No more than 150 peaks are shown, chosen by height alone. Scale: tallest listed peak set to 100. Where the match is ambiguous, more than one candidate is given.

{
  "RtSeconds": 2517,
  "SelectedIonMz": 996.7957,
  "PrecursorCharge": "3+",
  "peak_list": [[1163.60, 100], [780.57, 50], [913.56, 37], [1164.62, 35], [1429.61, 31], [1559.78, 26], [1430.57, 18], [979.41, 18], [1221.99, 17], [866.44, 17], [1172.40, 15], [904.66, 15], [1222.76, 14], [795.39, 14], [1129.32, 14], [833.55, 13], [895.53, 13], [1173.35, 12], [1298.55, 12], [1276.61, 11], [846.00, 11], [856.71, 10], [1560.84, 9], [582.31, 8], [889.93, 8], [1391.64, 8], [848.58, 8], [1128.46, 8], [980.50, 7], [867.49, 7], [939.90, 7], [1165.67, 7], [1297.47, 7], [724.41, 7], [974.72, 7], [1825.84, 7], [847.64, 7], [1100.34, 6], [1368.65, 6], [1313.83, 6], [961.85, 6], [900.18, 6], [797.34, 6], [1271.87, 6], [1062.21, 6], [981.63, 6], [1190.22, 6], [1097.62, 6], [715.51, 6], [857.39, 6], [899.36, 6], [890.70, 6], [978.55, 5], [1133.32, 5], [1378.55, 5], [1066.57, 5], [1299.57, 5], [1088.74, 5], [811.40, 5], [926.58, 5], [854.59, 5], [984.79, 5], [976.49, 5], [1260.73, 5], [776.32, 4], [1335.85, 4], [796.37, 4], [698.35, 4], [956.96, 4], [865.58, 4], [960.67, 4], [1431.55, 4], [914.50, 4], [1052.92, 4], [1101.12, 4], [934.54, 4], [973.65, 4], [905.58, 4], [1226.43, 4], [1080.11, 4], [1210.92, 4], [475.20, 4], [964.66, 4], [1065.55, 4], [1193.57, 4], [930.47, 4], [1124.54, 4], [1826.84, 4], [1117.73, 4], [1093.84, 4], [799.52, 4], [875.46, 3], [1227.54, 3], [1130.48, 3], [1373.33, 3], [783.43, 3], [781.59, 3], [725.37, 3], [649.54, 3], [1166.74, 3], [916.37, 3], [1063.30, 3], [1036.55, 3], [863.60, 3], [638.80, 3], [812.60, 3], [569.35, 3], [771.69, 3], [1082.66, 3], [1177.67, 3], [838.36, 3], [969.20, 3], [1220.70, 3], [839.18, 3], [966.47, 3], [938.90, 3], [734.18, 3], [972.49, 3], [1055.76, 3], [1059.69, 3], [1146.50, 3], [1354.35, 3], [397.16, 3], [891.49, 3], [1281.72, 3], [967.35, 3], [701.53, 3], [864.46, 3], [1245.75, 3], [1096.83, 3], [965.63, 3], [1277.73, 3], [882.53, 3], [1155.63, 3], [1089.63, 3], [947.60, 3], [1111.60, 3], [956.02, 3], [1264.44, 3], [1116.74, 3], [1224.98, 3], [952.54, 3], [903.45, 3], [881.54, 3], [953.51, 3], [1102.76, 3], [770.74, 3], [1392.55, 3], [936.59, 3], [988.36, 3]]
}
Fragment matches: -
Peptide: no peptide assigned
Neutral mass: 2987.365 Da

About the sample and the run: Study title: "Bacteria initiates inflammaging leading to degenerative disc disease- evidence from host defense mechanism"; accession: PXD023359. In terms of species, the sample is from Homo sapiens. Sample details: clinical group: herniated disc. Proteolysis was carried out with trypsin. Acquisition details: instrument LTQ Orbitrap Velos, fragmentation CID. Fragment masses are of low resolution, good to about 0.5 m/z.